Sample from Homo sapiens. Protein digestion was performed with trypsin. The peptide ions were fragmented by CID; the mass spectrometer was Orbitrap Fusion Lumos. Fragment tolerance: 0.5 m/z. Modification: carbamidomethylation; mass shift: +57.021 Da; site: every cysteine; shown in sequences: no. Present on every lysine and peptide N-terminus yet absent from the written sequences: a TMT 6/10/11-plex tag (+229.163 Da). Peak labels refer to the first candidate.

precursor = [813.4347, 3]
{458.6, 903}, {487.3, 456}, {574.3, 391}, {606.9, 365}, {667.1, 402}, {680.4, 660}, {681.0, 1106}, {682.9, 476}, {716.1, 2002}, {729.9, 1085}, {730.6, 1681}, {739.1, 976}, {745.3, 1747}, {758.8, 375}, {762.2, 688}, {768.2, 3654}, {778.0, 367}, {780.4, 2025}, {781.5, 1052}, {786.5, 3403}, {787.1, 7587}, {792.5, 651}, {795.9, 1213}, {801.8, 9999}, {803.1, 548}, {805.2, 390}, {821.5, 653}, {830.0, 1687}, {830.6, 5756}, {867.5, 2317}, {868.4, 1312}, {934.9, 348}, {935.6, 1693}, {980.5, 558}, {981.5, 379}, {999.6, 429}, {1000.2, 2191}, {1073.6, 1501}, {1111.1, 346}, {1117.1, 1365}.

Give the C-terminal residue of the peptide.
The residue is threonine (T).

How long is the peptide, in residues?
Its length is 18 residues.

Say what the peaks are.
y7 at 780.4; y8 at 867.5; y9 at 980.5; b2 at 487.3; b4++ at 458.6; b7++ at 606.9; b8++ at 680.4; b9++ at 729.9; b10++ at 786.5; b11++ at 830.0; b13++ at 934.9; b14++ at 999.6; b15++ at 1073.6; y7 isotope at 781.5; y8 isotope at 868.4; y9 isotope at 981.5

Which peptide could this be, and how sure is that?
QEAKPEAFVLSPLEM(ox)SST (prob. 0.99)

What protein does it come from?
Mediator of DNA damage checkpoint protein 1 (MDC1, Q14676), residues 2072 to 2089.

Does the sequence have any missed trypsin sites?
There are none.